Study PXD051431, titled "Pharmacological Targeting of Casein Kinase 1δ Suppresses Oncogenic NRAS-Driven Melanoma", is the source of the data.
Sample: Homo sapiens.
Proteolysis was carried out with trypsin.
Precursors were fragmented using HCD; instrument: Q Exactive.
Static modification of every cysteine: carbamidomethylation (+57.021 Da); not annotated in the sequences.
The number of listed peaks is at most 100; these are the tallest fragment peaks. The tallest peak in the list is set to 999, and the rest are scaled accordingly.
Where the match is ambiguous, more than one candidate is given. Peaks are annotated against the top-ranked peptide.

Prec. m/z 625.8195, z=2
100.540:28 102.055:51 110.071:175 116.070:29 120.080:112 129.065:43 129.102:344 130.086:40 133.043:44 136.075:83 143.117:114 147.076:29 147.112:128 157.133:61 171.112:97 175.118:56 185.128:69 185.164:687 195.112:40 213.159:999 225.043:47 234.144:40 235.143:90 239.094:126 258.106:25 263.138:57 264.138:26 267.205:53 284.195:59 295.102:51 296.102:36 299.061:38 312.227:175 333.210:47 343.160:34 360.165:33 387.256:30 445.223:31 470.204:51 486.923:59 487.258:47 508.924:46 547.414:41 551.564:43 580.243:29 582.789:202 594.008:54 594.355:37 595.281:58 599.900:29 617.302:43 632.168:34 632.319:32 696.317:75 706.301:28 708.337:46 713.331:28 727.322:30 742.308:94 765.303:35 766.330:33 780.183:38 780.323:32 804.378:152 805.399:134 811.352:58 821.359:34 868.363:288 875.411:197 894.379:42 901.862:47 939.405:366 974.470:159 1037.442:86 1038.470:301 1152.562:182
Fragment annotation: y1 +K (147.11), y3 +SV (333.21), y5 +M(+15.99)D (595.28), y6 +T (696.32), y7 +D (811.35), y8 +G (868.36), y9 +A (939.41), y9 2+ (470.20), y10 +V (1038.47), b2 +VL (213.16), b3 +V (312.23), y1-H2O (129.10), y1-NH3 (130.09), y6-CH4SO (632.32), y9-CH4SO (875.41), y10-CH4SO (974.47), a2 (185.16), precursor-NH3 2+ (617.30), int. AG (129.07), int. VA-CO (143.12), int. VA (171.11), int. LVA (284.20), int. VAGD (343.16)
Suggested sequence: VLVAGDTM(+15.99)DSVK (99%)
PTMs: oxidation on M8
Calculated monoisotopic mass: 1249.6224 Da
Precursor error: +1.6 ppm
Explained intensity: 58%
Bond coverage: 8 of 11
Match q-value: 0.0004
Protein match: AP-2 complex subunit alpha-2 (AP2A2, O94973)
Order taken from the database: V1-L2, M8-D9, S10-V11